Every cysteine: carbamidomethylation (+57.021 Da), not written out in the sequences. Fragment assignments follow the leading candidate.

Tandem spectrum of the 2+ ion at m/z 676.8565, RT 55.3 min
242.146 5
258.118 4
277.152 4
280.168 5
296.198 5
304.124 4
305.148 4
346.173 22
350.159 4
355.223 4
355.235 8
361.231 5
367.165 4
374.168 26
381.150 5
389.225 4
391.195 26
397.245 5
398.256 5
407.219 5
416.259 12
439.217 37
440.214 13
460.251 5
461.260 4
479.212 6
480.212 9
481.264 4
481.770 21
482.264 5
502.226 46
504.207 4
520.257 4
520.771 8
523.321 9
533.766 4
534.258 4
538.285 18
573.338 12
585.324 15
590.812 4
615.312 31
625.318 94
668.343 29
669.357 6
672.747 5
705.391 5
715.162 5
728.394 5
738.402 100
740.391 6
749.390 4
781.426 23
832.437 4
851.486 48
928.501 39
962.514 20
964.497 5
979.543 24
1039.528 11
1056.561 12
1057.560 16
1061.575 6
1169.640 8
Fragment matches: 439.217 = y3 +YEK | 538.285 = y4 +V | 625.318 = y5 +S | 738.402 = y6 +I | 851.486 = y7 +L | 979.543 = y8 +Q | 374.168 = b3 +[Glu->pyro-Glu]-EYV | 502.226 = b4 +Q | 615.312 = b5 +L | 728.394 = b6 +I | 962.514 = y8-NH3 | 481.264 = y8-H2O^2 | 1061.575 = y9-NH3 | 346.173 = a3 | 668.343 = precursor-NH3^2 | 355.235 = internal-QLI | 391.195 = internal-YVQ | 479.212 = internal-SVYE
Match: [Glu->pyro-Glu]-EYVQLISVYEK
Conf.: 75%
Other candidates: nothing close
Measured neutral mass: 1351.698 Da

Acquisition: Sampled organism(s): Homo sapiens. Recorded for this sample: material: esophagogastric junction tissue. Protease used: trypsin. Spectrometer: autoflex.